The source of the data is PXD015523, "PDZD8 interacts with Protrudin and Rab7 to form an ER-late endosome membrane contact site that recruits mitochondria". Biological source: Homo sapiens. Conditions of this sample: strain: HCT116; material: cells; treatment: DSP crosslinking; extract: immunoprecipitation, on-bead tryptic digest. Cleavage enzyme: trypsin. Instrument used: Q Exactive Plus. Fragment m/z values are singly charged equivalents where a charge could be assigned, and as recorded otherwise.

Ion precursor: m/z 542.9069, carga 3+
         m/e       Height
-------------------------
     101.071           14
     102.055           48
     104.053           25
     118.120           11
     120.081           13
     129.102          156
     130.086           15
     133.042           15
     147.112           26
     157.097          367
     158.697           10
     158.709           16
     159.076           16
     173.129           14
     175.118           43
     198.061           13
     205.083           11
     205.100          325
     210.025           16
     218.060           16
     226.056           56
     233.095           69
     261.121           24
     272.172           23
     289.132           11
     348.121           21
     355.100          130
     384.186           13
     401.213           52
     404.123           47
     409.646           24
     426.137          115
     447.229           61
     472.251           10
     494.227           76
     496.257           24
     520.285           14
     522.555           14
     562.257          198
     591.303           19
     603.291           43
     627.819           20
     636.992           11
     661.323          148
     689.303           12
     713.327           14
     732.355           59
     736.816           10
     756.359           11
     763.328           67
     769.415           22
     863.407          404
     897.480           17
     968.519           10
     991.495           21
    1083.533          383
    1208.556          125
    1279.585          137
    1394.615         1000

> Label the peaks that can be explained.
175.12 is y1+ +R | 401.21 is y3+ +PE | 472.25 is y4+ +A | 603.29 is y5+ +M | 863.41 is y7+ +PY | 991.50 is y8+ +K | 496.26 is y8++ | 1208.56 is y10+ +GC(cam) | 1279.59 is y11+ +A | 1394.62 is y12+ +D | 763.33 is y13++ +M | 233.10 is b2+ +TM | 348.12 is b3+ +D | 384.19 is y3-NH3+ | 689.30 is y12-NH3++ | 205.10 is a2+ | 218.06 is internal-GC(cam) | 261.12 is internal-PY | 289.13 is internal-C(cam)K | 404.12 is internal-DAGC(cam) | 102.06 is Imm-E | 104.05 is Imm-M | 133.04 is Imm-C(cam)

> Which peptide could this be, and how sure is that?
TMDAGC(cam)KPYMAPER (0.99)

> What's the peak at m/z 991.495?
The identity of the m/z 991.495 peak is y8+: the last 8 residues (KPYMAPER), charge 1+.

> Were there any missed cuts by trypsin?
There are none.

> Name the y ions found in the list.
y1, y3, y4, y5, y7, y8, y10, y11, y12 and y13.

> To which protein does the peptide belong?
Dual specificity mitogen-activated protein kinase kinase 3 (MAP2K3, P46734), residues 222 to 235.